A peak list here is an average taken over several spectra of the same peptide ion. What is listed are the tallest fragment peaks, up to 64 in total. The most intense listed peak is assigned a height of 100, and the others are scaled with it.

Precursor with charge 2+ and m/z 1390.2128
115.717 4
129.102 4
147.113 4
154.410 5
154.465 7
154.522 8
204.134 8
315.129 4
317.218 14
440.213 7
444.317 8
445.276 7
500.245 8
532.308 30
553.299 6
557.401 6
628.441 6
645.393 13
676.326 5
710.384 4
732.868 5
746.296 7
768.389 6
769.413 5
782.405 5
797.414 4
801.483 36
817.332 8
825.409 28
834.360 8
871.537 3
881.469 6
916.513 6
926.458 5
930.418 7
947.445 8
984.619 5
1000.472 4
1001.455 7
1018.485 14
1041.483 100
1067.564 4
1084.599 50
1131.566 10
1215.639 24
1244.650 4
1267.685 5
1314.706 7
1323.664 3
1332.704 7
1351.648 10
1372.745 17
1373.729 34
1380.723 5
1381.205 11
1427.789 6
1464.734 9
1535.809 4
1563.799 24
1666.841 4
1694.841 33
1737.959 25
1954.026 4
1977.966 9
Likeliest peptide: DEVRPIDTDPN[Deamidated]VLVMPADGVISQLGK
Match probability: 99%
Next best: -
PTMs: deamidation on N11; Formula: C120H199N31O42S; Theoretical neutral mass: 2778.4110 Da; Bonds covered: 19 of 25
Peak assignments: {"y1": 147.113, "y2": 204.134, "y3": 317.218, "y4": 445.276, "y5": 532.308, "y6": 645.393, "y8": 801.483, "y9": 916.513, "y11": 1084.599, "y12": 1215.639, "y13": 1314.706, "y14": 1427.789, "y25²⁺": 1332.704, "b4": 500.245, "b6": 710.384, "b7": 825.409, "b8": 926.458, "b9": 1041.483, "b19²⁺": 1018.485, "y1-H2O": 129.102, "y11-NH3": 1067.564, "a7": 797.414, "precursor-H2O²⁺": 1381.205, "internal-PADGV": 440.213, "internal-PADGVI": 553.299}

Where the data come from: The origin of the sample is Escherichia coli. Dissociation method: HCD.